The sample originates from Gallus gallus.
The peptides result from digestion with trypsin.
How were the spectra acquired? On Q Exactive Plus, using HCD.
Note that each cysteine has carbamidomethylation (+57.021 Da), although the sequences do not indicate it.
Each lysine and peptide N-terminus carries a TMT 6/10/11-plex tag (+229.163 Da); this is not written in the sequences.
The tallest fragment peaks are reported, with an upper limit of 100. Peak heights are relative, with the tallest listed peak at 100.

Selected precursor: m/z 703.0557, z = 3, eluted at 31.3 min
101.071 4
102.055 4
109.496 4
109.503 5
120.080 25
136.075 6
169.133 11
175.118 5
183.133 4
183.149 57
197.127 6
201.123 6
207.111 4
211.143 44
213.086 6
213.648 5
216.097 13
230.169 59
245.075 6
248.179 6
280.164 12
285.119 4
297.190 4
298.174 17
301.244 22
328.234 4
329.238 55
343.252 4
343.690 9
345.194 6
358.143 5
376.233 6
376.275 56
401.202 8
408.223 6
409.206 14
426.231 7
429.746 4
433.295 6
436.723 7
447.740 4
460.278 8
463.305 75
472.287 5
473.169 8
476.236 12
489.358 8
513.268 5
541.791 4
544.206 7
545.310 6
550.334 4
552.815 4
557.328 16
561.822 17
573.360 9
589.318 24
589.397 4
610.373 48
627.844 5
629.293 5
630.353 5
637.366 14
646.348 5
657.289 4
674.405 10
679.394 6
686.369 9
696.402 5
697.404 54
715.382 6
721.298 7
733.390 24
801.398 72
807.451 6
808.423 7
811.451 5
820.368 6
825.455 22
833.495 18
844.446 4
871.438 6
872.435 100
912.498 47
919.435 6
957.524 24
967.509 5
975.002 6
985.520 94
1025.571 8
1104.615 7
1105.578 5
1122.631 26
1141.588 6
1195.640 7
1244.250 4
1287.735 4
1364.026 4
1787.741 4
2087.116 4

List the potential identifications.
VPMEDALPLSQSFSK (confidence 99%)

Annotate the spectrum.
b6 872.44
b7 985.52
y2 463.31
b5 801.40
whole tag 230.17
internal-LP-CO 183.15
y1 376.28
b1 329.24
y4 697.40
y3 610.37
y6 912.50
internal-LP 211.14
y8 1122.63
Imm-F 120.08
a7 957.52
y5 825.46
a1 301.24
internal-PLS 298.17
y8^2+ 561.82
b3 557.33
internal-SQ 216.10
internal-PLS-H2O 280.16
b4 686.37
internal-PMED 473.17
y7 1025.57
internal-PMEDA 544.21
y8-H2O 1104.62
b9 1195.64
internal-PLSQ 426.23
internal-ED 245.08
y5-H2O 807.45
y4-H2O 679.39
internal-LS 201.12
b7-H2O 967.51
internal-PLSQS 513.27
internal-PME 358.14
Imm-Q 101.07
y8-H2O^2+ 552.82
internal-PMEDAL 657.29
Imm-E 102.06
y6-H2O^2+ 447.74